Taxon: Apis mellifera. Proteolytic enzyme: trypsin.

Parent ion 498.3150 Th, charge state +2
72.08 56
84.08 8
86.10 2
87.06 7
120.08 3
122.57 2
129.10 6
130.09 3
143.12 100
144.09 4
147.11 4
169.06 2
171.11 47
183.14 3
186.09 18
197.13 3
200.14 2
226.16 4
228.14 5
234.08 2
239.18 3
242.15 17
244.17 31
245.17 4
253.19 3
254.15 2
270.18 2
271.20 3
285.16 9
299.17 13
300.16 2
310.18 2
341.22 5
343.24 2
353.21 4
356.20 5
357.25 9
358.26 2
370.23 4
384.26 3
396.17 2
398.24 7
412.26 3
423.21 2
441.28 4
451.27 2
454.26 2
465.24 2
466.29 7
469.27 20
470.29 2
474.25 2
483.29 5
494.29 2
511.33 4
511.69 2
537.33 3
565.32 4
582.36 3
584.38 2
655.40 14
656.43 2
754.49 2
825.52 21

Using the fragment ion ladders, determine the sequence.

The precursor at m/z 498.3150 with charge 2+ has a neutral mass of 994.615 Da.

From the C-terminus, the y series, with water plus one proton (19.018) as its origin:
y1 147.11: +128.09 = K
y2 244.17: +97.06 = P
y3 357.25: +113.08 = L/I
y5 584.38: +227.13 = a gap that may be A + R, or L/I + N, or Q + V (this step gives no order)
y6 655.40: +71.02 = A
y7 754.49: +99.09 = V
y8 825.52: +71.03 = A
Gap between the last y ion and the whole peptide (MH+): 170.10 = a gap that may be A + V, or G + L/I (this step gives no order)

b ions read from the N-terminal end; the starting point is a proton (1.007):
b2 171.11: +170.10 = a gap that may be A + V, or G + L/I (this step gives no order)
b3 242.15: +71.04 = A
b4 341.22: +99.07 = V
b5 412.26: +71.04 = A

Partial sequence: [gap 170.10]AVA[gap 227.13]LPK. L stands for leucine or isoleucine, which have the same mass.

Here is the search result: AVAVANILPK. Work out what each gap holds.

170.10 Da is AV, whose residues add up to 170.106.
227.13 Da is NI, whose residues add up to 227.127.
Peptide mass: 994.618 Da (calculated).

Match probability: 99%
Fragment matches: 72.08 = V immonium, 84.08 = K-NH3 immonium, 87.06 = N immonium, 130.09 = y_1-NH3, 143.12 = a_2, 147.11 = y_1, 171.11 = b_2, 186.09 = int(AN), 200.14 = int(NI-CO), 226.16 = y_2-H2O, 228.14 = int(NI), 242.15 = b_3, 244.17 = y_2, 270.18 = int(VAV), 285.16 = int(VAN), 299.17 = int(ANI), 341.22 = b_4, 356.20 = int(AVAN), 357.25 = y_3, 358.26 = y_3+i, 384.26 = a_5, 398.24 = int(VANI), 412.26 = b_5, 584.38 = y_5, 655.40 = y_6, 754.49 = y_7, 825.52 = y_8